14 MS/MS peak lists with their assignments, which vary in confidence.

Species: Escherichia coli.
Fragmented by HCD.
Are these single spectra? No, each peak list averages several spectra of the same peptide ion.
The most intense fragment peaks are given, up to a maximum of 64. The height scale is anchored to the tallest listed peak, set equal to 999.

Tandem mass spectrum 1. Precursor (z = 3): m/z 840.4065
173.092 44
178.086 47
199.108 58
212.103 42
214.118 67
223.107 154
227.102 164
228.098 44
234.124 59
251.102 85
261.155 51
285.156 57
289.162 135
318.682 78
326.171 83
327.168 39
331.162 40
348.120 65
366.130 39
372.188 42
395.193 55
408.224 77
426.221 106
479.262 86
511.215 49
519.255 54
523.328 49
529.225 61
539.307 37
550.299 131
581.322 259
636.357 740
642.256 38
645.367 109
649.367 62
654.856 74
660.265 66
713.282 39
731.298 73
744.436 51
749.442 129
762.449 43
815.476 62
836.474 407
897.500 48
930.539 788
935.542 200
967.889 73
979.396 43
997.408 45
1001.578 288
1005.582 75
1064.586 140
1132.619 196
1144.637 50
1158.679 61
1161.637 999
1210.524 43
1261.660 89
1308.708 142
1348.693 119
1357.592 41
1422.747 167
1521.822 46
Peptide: YSDN(deam)GSTLSAVN(deam)FPEVSLPLHGGR [very strong]
Matched intensity: 53%; Organism: Escherichia coli
Assignments: [(199.108, "internal PE-CO"), (223.107, "a2"), (227.102, "internal PE"), (251.102, "b2"), (289.162, "y3"), (318.682, "y6^2+"), (326.171, "internal PEV"), (327.168, "internal PEV isotope"), (348.120, "b3-H2O"), (366.130, "b3"), (426.221, "y4"), (539.307, "y5"), (581.322, "y11^2+"), (636.357, "y6"), (654.856, "y12^2+"), (749.442, "y7"), (836.474, "y8"), (935.542, "y9"), (979.396, "b10-H2O"), (997.408, "b10"), (1064.586, "y10"), (1161.637, "y11"), (1308.708, "y12")]

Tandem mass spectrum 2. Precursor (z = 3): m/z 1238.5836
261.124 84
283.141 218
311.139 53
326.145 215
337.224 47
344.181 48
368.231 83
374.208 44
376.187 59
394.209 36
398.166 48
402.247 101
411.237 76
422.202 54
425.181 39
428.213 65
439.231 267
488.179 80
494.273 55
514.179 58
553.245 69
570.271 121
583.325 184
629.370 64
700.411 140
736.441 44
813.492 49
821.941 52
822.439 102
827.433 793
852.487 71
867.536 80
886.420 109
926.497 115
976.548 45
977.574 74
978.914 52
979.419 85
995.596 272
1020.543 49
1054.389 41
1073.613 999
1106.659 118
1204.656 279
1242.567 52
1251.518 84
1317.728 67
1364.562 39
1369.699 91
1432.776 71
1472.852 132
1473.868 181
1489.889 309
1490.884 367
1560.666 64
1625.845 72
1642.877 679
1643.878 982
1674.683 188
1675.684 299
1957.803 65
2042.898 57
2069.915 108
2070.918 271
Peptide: YFNPVGAHPSGDMGEDPQ(deam)GIPNN(deam)LMPYIAQVAVGR [moderate]; else YFNPVGAHPSGDMGEDPQ(deam)GIPN(deam)NLMPYIAQVAVGR [very weak]
The site of the modification is ambiguous.
Organism: Escherichia coli
Assignments for the leading candidate: [(261.124, "internal PY"), (283.141, "a2"), (311.139, "b2"), (374.208, "internal PYI"), (402.247, "y4"), (425.181, "b3"), (488.179, "internal PSGDM"), (629.370, "y6"), (700.411, "y7"), (813.492, "y8"), (822.439, "y15^2+"), (886.420, "b8"), (976.548, "y9"), (979.419, "b19^2+"), (1020.543, "y19^2+"), (1073.613, "y10"), (1204.656, "y11"), (1242.567, "b12"), (1317.728, "y12"), (1432.776, "y13"), (1643.878, "y15"), (1674.683, "b16"), (1675.684, "b16 isotope"), (1957.803, "b19"), (2042.898, "a20"), (2070.918, "b20")]

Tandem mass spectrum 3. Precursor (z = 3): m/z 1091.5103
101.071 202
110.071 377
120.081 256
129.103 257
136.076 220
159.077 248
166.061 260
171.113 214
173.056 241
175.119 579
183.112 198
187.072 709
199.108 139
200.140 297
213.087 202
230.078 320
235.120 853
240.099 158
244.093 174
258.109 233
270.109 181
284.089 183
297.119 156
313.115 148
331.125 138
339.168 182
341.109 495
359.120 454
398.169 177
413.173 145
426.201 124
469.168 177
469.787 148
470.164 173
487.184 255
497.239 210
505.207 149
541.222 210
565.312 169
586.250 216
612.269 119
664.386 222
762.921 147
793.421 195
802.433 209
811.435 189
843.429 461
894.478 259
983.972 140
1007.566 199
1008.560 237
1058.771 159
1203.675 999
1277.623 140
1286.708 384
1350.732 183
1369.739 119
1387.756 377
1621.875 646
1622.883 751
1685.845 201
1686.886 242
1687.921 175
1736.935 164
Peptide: DGEQVAGGETVANW(cm)DPHTM(ox)PVITEVSGFVR [strong]
Matched intensity: 44%; Organism: Escherichia coli
Assignments: [(101.071, "Imm-Q"), (110.071, "Imm-H"), (120.081, "Imm-F"), (173.056, "b2"), (175.119, "y1"), (244.093, "internal GGE"), (284.089, "b3-H2O"), (565.312, "y5"), (664.386, "y6"), (793.421, "y7"), (811.435, "y15-CH4SO^2+"), (843.429, "y15^2+"), (894.478, "y8"), (1007.566, "y9"), (1008.560, "y9 isotope"), (1203.675, "y11"), (1286.708, "y12-CH4SO"), (1350.732, "y12"), (1387.756, "y13-CH4SO"), (1621.875, "y15-CH4SO"), (1622.883, "y15-CH4SO isotope"), (1685.845, "y15")]

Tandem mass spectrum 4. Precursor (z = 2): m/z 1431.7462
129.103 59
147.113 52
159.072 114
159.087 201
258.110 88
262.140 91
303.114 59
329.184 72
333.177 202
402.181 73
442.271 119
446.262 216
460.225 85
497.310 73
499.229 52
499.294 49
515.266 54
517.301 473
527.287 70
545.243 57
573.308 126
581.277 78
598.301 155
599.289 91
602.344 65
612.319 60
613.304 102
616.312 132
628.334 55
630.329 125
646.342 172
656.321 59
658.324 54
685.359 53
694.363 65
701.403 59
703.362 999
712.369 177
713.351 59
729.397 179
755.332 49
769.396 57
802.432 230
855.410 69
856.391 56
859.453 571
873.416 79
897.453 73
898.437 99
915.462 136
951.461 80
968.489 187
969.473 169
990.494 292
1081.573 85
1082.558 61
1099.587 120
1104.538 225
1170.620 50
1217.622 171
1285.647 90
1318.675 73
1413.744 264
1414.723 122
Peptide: YNSVMQVPRVEKITLNMGVGEAIADK [very strong]
Matched intensity: 57%; Organism: Escherichia coli
Assignments: [(129.103, "y1-H2O"), (147.113, "y1"), (258.110, "internal GEA"), (262.140, "y2"), (303.114, "internal NMG"), (329.184, "internal TLN"), (333.177, "y3"), (402.181, "internal NMGV"), (442.271, "internal ITLN"), (446.262, "y4"), (460.225, "internal TLNM"), (517.301, "y5"), (628.334, "y6-H2O"), (646.342, "y6"), (685.359, "y7-H2O"), (703.362, "y7"), (802.432, "y8"), (859.453, "y9"), (990.494, "y10"), (1104.538, "y11"), (1217.622, "y12"), (1285.647, "b11-H2O"), (1318.675, "y13"), (1413.744, "b12-H2O"), (1414.723, "b12-NH3")]

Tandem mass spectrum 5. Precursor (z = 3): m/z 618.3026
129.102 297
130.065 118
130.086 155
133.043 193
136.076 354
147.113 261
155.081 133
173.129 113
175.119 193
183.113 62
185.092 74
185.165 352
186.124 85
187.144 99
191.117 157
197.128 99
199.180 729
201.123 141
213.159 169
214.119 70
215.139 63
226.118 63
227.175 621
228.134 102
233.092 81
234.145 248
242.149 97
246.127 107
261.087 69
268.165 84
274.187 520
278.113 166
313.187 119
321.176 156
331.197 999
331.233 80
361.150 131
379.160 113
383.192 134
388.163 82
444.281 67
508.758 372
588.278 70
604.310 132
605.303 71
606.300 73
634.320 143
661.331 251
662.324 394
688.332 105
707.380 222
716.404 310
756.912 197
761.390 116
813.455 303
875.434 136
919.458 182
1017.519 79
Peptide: YNTLGGVC(cam)LN(deam)VGC(cam)IPSK [very strong]
Matched intensity: 37%; Organism: Escherichia coli
Assignments: [(129.102, "y1-H2O"), (130.086, "y1-NH3"), (133.043, "Imm-C(cam)"), (136.076, "Imm-Y"), (147.113, "y1"), (214.119, "internal GGV"), (228.134, "internal LGG"), (234.145, "y2"), (261.087, "b2-NH3"), (278.113, "b2"), (313.187, "y3-H2O"), (331.197, "y3"), (361.150, "b3-H2O"), (379.160, "b3"), (444.281, "y4"), (588.278, "b6-H2O"), (604.310, "y5"), (605.303, "y5 isotope"), (661.331, "y6"), (688.332, "b7-NH3"), (875.434, "y8")]

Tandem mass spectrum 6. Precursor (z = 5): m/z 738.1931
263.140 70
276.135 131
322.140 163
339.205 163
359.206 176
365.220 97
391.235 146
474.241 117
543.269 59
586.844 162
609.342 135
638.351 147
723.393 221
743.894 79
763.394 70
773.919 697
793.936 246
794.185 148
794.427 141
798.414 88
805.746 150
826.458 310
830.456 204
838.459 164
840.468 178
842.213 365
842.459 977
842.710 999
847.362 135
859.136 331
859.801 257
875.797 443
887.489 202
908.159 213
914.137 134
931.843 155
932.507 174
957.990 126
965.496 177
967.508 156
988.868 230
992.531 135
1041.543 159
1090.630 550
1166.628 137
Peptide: YGTPPHAGLAFGLDRLTM(ox)LLTGTDNIRDVIAFPK [strong]
Matched intensity: 26%; Organism: Escherichia coli
Assignments: [(276.135, "internal AFG"), (322.140, "b3"), (391.235, "y3"), (474.241, "b10-H2O^2+"), (586.844, "y10^2+"), (723.393, "y13^2+"), (773.919, "y14^2+"), (830.456, "y15^2+"), (859.136, "y23^3+"), (908.159, "y24^3+"), (931.843, "y25^3+"), (957.990, "b18^2+")]

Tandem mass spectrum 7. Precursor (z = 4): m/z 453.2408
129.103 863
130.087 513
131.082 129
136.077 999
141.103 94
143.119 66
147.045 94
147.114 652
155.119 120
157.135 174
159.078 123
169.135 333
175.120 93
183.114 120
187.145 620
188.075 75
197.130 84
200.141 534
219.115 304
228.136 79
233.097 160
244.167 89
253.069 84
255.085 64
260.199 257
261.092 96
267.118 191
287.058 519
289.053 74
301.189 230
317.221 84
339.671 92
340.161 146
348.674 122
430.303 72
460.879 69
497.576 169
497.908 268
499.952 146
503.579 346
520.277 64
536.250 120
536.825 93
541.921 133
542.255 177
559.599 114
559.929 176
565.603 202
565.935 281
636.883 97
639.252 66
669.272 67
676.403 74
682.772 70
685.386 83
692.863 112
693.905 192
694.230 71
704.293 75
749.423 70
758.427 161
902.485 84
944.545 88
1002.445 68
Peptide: YMENSLKEQEKLGIK [very strong]
Matched intensity: 37%; Organism: Escherichia coli
Assignments: [(129.103, "y1-H2O"), (130.087, "y1-NH3"), (136.077, "Imm-Y"), (147.114, "y1"), (260.199, "y2"), (267.118, "a2"), (317.221, "y3"), (430.303, "y4"), (536.825, "y9^2+"), (636.883, "y11^2+"), (685.386, "y12-NH3^2+"), (693.905, "y12^2+"), (749.423, "y13-H2O^2+"), (758.427, "y13^2+"), (944.545, "y8")]

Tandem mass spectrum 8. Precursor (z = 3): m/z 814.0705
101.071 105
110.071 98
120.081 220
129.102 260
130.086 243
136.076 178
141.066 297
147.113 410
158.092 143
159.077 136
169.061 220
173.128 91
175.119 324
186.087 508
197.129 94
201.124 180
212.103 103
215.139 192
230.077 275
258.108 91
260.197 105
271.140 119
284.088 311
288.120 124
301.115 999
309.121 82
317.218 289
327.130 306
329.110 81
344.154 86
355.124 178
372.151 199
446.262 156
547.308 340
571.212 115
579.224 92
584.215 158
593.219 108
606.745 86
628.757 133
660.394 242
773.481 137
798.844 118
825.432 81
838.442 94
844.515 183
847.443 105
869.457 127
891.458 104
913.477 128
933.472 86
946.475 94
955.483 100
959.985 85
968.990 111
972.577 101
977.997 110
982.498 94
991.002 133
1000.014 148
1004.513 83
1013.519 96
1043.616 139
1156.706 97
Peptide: ANDAAGDGTTTATVLAQAIITEGLK and a potassium ion in place of a proton (+37.956 Da), position not fixed by the fragments [very strong]
Organism: Escherichia coli
Assignments: [(101.071, "Imm-Q"), (129.102, "y1-H2O"), (130.086, "y1-NH3"), (141.066, "internal GT-H2O"), (147.113, "y1"), (158.092, "a2"), (159.077, "internal GT"), (169.061, "b2-NH3"), (173.128, "internal TV-CO"), (186.087, "b2"), (197.129, "internal IT-H2O"), (201.124, "internal TV"), (215.139, "internal IT"), (230.077, "internal ND"), (258.108, "internal DAA"), (260.197, "y2"), (271.140, "internal AQA"), (284.088, "b3-NH3"), (288.120, "internal TEG"), (301.115, "b3"), (317.218, "y3"), (344.154, "a4"), (355.124, "b4-NH3"), (372.151, "b4"), (446.262, "y4"), (547.308, "y5"), (660.394, "y6"), (773.481, "y7"), (844.515, "y8"), (972.577, "y9"), (991.002, "y20-NH3^2+"), (1043.616, "y10"), (1156.706, "y11")]

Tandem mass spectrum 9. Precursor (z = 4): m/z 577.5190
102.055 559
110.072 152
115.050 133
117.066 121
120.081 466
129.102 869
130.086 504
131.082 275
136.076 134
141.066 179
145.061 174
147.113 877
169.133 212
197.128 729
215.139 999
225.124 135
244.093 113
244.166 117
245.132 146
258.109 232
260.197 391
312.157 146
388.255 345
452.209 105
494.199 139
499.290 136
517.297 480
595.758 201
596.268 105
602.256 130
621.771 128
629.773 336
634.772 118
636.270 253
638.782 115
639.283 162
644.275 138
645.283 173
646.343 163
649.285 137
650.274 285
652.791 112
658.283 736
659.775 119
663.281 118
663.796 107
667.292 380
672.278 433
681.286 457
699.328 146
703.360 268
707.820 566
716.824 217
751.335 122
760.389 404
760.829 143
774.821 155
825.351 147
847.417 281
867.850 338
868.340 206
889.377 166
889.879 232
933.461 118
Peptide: ELSAEGFNFIGTGVSGGEEGALK with a potassium ion in place of a proton (+37.956 Da) (unlocalised) [strong]
Organism: Escherichia coli
Assignments: [(102.055, "a1"), (120.081, "Imm-F"), (129.102, "y1-H2O"), (130.086, "y1-NH3"), (147.113, "y1"), (215.139, "a2"), (225.124, "b2-H2O"), (244.093, "internal GGE"), (258.109, "internal EGA"), (260.197, "y2"), (312.157, "b3-H2O"), (388.255, "y4"), (499.290, "y5-H2O"), (517.297, "y5"), (646.343, "y6"), (703.360, "y7"), (760.389, "y8"), (847.417, "y9")]

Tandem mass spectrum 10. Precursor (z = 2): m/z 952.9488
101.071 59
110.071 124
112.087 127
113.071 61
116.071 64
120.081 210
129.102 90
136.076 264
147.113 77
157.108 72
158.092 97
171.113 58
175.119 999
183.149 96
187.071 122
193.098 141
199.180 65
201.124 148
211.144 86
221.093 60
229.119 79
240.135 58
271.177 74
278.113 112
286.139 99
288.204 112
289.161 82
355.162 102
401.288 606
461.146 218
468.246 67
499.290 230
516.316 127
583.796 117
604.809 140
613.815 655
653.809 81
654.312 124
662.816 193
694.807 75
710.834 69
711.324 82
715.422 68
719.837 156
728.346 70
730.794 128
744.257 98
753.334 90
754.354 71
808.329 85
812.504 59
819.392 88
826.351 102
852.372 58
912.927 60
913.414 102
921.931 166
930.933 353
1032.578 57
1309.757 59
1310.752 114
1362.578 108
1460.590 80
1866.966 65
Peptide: GYGAGNDVTAAGVFADLLR with a potassium ion in place of a proton (+37.956 Da); the site is not settled [strong]
Organism: Escherichia coli
Assignments: [(112.087, "Imm-R-NH3"), (120.081, "Imm-F"), (136.076, "Imm-Y"), (157.108, "y1-H2O"), (158.092, "y1-NH3"), (175.119, "y1"), (193.098, "a2"), (221.093, "b2"), (271.177, "y2-NH3"), (278.113, "b3"), (288.204, "y2"), (401.288, "y3"), (499.290, "y4-NH3"), (516.316, "y4"), (1032.578, "y10")]

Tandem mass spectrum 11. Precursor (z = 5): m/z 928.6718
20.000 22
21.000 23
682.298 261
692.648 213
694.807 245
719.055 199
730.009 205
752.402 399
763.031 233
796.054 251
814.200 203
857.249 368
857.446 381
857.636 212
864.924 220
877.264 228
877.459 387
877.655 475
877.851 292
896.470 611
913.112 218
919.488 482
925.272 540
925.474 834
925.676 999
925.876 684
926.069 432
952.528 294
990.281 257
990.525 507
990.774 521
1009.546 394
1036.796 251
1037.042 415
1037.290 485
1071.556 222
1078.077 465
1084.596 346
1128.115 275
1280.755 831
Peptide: WATHGEPSEANAHPHVSEHIVVVHNGIIENHEPLREELKAR [weak]
Assignments: [(682.298, "b6"), (694.807, "b13^2+"), (719.055, "y18^3+"), (730.009, "b20^3+"), (763.031, "b21^3+"), (796.054, "b22^3+"), (877.264, "y39^5+"), (877.459, "y39^5+ isotope"), (877.655, "y39^5+ 2nd isotope"), (877.851, "y39^5+ 3rd isotope"), (925.272, "parent-NH3^5+"), (925.474, "parent-NH3^5+ isotope"), (925.676, "parent-NH3^5+ 2nd isotope"), (925.876, "parent-NH3^5+ 3rd isotope"), (952.528, "y16^2+"), (1009.546, "y17^2+"), (1078.077, "y18^2+"), (1084.596, "y28^3+")]

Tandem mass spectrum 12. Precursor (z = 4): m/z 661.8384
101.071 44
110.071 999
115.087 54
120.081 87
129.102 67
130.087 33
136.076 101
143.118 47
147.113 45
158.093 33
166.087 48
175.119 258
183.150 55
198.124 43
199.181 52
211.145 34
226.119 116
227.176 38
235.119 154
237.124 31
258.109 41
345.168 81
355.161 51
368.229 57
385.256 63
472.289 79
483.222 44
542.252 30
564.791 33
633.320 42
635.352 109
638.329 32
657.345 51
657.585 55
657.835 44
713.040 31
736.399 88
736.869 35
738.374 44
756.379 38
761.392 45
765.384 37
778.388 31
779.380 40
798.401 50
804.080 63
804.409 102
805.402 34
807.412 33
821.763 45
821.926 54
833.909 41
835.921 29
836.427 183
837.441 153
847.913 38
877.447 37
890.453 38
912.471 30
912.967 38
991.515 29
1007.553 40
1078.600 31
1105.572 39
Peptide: HPQEQLAAVAPLLC(cam)AGITTYSPLR and a potassium ion in place of a proton (+37.956 Da), position not fixed by the fragments [strong]
Organism: Escherichia coli
Assignments: [(101.071, "Imm-Q"), (110.071, "Imm-H"), (136.076, "Imm-Y"), (158.093, "y1-NH3"), (175.119, "y1"), (183.150, "internal PL-CO"), (198.124, "internal PQ-CO"), (199.181, "internal LL-CO"), (211.145, "internal PL"), (226.119, "internal PQ"), (227.176, "internal LL"), (235.119, "b2"), (345.168, "b3-H2O"), (368.229, "y3-NH3"), (385.256, "y3"), (472.289, "y4"), (542.252, "b10^2+"), (635.352, "y5"), (657.585, "parent-NH3^4+"), (657.835, "parent-NH3^4+ isotope"), (736.399, "y6"), (837.441, "y7"), (847.913, "b16^2+"), (1007.553, "y9"), (1078.600, "y10")]

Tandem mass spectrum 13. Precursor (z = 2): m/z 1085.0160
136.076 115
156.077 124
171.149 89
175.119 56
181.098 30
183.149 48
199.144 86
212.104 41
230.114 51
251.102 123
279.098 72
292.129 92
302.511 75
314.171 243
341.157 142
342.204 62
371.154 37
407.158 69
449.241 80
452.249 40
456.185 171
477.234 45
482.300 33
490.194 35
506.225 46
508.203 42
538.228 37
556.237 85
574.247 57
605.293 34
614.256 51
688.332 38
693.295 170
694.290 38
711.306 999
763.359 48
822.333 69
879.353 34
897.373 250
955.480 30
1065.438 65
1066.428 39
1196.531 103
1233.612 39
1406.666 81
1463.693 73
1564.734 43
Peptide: VVDYQTGPIIWGEPGTN(deam)GQH [very strong]
Matched intensity: 88%; Organism: Escherichia coli
Assignments: [(136.076, "Imm-Y"), (156.077, "y1"), (171.149, "a2"), (199.144, "b2"), (212.104, "internal QT-H2O"), (230.114, "internal QT"), (251.102, "internal DY-CO"), (279.098, "internal DY"), (292.129, "internal YQ"), (314.171, "b3"), (341.157, "y3"), (371.154, "internal PGTN(deam)"), (407.158, "internal DYQ"), (449.241, "a4"), (456.185, "y4"), (477.234, "b4"), (506.225, "internal VDYQ"), (508.203, "internal DYQT"), (556.237, "internal PGTN(deam)GQ"), (605.293, "b5"), (614.256, "y6"), (688.332, "b6-H2O"), (693.295, "y7-H2O"), (694.290, "y7-H2O isotope"), (711.306, "y7"), (763.359, "b7"), (822.333, "y8-H2O"), (879.353, "y9-H2O"), (897.373, "y9"), (955.480, "b9-H2O"), (1065.438, "y10-H2O"), (1066.428, "y10-NH3"), (1196.531, "y11"), (1406.666, "y13"), (1463.693, "y14"), (1564.734, "y15")]

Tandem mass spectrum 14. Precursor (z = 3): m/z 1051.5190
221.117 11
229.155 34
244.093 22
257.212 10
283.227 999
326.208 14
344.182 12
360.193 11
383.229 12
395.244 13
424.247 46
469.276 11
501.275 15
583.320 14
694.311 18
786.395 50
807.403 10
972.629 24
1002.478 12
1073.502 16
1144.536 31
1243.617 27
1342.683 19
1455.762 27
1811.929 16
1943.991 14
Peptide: YVKN(deam)M(ox)ITGAAQM(ox)DGAILVVAATDGPMPQTR [strong]; else YVKNM(ox)ITGAAQ(deam)M(ox)DGAILVVAATDGPMPQTR [very weak]
The site of the modification is ambiguous.
Matched intensity: 14%
Assignments for the leading candidate: [(501.275, "y4"), (786.395, "y7"), (1002.478, "y9"), (1073.502, "y10"), (1144.536, "y11"), (1243.617, "y12"), (1342.683, "y13"), (1455.762, "y14"), (1811.929, "y18")]